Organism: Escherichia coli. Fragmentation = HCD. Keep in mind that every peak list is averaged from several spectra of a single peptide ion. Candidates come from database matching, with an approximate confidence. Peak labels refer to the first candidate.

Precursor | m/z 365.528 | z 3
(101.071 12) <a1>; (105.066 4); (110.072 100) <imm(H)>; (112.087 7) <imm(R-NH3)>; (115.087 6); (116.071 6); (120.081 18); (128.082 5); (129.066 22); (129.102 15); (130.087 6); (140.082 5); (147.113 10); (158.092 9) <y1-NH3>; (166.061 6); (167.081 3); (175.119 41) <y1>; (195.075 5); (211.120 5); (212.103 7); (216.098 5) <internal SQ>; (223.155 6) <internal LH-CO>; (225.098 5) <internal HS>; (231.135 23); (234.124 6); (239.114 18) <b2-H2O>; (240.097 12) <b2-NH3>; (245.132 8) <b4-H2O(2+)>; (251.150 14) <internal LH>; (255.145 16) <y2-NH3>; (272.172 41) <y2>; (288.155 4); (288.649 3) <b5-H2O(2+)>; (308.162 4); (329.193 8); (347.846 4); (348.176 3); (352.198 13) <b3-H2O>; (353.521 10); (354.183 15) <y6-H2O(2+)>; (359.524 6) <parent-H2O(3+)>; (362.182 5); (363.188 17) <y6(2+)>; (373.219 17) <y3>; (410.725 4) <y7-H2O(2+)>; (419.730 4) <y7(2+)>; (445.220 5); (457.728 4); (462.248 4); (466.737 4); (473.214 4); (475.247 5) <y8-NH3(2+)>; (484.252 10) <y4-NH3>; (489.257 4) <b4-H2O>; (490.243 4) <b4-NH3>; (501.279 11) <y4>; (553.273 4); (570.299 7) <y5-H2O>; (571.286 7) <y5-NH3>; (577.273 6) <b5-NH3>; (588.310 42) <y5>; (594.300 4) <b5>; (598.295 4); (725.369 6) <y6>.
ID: QQLHSQTPR
Match probability: 99%
Other candidates: none found
Elemental formula: C45H75N17O15
Monoisotopic mass: 1093.5629 Da
Explained intensity: 69%
Protein match: Exoribonuclease 2 (rnb, P30850)
Position in protein: 13-21
Residues the ladder does not order: none